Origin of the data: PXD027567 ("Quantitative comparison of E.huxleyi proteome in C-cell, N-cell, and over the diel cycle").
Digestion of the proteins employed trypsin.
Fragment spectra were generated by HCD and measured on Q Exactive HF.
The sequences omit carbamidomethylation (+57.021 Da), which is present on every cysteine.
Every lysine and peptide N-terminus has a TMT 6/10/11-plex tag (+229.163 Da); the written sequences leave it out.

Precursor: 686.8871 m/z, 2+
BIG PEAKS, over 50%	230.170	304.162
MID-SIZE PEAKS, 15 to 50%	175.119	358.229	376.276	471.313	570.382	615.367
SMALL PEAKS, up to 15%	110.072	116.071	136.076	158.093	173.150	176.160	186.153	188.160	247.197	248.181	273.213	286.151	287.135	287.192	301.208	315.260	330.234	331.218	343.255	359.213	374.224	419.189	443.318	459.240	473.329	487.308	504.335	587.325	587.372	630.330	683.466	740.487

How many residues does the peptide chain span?
Its length is 10 residues.

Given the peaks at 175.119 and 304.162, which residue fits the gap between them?
The spacing of 129.043 matches glutamate (E), whose residue mass is 129.043.

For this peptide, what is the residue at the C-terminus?
Arginine, symbol R.

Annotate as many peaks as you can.
mz,ion
175.119,y(1)
304.162,y(2)
419.189,y(3)
358.229,b(1)
471.313,b(2)
570.382,b(3)
683.466,b(4)
740.487,b(5)
158.093,y(1)-NH3
286.151,y(2)-H2O
287.135,y(2)-NH3
330.234,a(1)
443.318,a(2)
230.170,tag ion

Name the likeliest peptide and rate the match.
1. QLVLGVDDER (confident)

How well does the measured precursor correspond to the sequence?
We calculate m/z 686.8853, so the error is +2.6 ppm.

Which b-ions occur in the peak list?
b1, b2, b3, b4 and b5.

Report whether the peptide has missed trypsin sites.
None present.